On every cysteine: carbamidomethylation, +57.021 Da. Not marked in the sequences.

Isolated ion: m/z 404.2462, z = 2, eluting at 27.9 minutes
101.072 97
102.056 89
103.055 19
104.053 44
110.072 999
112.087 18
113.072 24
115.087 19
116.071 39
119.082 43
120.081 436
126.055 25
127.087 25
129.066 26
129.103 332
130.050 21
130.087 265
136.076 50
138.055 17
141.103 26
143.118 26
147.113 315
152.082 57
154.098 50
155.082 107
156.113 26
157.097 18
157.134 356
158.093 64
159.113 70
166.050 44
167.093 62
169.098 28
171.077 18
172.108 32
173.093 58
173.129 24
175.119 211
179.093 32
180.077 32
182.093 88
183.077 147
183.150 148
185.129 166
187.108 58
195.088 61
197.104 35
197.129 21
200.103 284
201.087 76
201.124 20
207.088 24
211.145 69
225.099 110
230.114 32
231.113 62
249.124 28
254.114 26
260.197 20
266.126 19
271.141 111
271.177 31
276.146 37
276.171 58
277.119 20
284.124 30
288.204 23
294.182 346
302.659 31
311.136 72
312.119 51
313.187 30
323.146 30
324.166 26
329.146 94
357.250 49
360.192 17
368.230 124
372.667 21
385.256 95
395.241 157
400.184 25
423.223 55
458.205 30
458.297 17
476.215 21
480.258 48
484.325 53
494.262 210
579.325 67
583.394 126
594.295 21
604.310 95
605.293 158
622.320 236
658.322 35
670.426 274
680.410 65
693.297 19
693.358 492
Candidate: HSVVPIR (confidence 0.99)
Modified residues: none | Chemical formula: C36H62N12O9 | Monoisotopic mass: 806.4763 Da | Error: +1.9 ppm | Intensity explained: 26% | Precursor neutral mass: 806.478 Da | Order taken from the database: none
What each peak is: 110.072 = Imm-H; 112.087 = Imm-R-NH3; 158.093 = y1-NH3; 175.119 = y1; 197.104 = a2; 207.088 = b2-H2O; 225.099 = b2; 271.177 = y2-NH3; 288.204 = y2; 324.166 = b3; 368.230 = y3-NH3; 385.256 = y3; 395.241 = p-H2O^2+; 484.325 = y4; 583.394 = y5; 670.426 = y6

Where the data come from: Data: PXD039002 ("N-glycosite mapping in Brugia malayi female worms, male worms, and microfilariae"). Species of origin: Brugia malayi. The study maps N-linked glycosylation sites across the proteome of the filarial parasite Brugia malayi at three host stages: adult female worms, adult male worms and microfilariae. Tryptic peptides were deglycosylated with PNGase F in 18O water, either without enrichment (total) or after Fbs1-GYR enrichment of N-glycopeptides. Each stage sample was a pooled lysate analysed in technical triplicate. Recorded for this sample: material: microfilariae; time: microfilariae; treatment: PNGase F deglycosylation in 18O water; extract: total tryptic peptides (no enrichment). Cleavage enzyme: trypsin. Instrument used: Q Exactive. Fragmentation used: HCD.